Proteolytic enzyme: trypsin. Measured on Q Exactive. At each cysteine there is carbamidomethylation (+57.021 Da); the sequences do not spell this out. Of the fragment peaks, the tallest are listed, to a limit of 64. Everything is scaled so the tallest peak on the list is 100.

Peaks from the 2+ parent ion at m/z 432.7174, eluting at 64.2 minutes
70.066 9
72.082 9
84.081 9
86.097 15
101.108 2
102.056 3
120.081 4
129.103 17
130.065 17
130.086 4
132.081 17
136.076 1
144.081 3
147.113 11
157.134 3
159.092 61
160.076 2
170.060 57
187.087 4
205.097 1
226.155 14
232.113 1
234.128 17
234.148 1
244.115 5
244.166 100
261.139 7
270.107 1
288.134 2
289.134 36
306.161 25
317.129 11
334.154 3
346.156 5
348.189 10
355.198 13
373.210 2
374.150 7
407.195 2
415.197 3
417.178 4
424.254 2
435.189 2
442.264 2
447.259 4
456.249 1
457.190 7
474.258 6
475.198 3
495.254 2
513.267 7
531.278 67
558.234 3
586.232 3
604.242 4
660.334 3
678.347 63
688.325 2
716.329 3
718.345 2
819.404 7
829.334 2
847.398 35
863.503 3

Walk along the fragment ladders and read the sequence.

With m/z 432.7174 and charge 2+, the precursor has a neutral mass of 863.420 Da.

Take water plus a proton (19.018) as the start and read the y series from the C-terminus:
y1 147.113: +128.095 = K
y2 244.166: +97.053 = P
y3 373.210: +129.044 = E
y4 474.258: +101.048 = T
y5 531.278: +57.020 = G
y6 678.347: +147.069 = F
Remainder from the last y ion to MH+: 186.08 = W

Result: WFGTEPK, 863.418 Da (calculated).

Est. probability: 99%
Explained peaks:
imm P 70.066
imm K-NH3 84.081
imm K 101.108
imm E 102.056
imm F 120.081
y1-H2O 129.103
y1-NH3 130.086
y1 147.113
imm W 159.092
int. FG 205.097
y2-H2O 226.155
y2 244.166
a2 306.161
b2 334.154
y3-H2O 355.198
y3 373.210
int. FGTE 435.189
y4-H2O 456.249
y4 474.258
y5-H2O 513.267
y5 531.278
y6-H2O 660.334
y6 678.347